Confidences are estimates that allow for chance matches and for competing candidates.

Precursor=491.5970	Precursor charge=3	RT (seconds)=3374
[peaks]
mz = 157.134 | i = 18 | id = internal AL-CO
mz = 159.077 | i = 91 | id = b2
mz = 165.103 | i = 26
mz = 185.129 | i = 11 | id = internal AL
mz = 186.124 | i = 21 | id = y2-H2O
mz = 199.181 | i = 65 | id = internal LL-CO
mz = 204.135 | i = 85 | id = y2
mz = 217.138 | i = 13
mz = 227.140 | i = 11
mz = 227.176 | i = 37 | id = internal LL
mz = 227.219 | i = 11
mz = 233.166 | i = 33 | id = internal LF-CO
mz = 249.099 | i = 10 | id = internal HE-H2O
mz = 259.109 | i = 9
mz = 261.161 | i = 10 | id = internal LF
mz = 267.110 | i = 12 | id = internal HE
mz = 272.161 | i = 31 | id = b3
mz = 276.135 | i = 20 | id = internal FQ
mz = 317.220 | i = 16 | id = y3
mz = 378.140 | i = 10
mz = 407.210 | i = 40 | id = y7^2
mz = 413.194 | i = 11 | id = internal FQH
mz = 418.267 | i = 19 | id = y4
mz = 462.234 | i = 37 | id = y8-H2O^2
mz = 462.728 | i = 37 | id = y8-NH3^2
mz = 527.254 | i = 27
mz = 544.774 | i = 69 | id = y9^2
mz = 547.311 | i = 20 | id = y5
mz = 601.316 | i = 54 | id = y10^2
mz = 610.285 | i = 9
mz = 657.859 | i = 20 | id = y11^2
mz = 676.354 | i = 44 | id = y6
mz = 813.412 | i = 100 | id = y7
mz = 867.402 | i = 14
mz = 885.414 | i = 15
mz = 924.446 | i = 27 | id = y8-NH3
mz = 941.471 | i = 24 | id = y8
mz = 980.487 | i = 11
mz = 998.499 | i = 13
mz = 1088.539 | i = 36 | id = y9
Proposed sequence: SALLFQHEETLGK, probability 99%
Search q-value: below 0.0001
Protein match: Piwi-like protein 1 (piwil1, Q8UVX0)
Neutral mass: 1471.769 Da
Order not shown by the fragments: S1-A2, G12-K13

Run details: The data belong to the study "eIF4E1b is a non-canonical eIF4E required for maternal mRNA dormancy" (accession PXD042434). The sample derives from Danio rerio. Anti-GFP agarose immunoprecipitation from oocyte or embryo lysates, on-bead tryptic digestion; nanoLC (PepMap C18, 120 min gradient) on Orbitrap Exploris 480 or Orbitrap Eclipse with FAIMS, data-dependent acquisition. Proteins were subjected to digestion with trypsin. Fragmentation was done with HCD.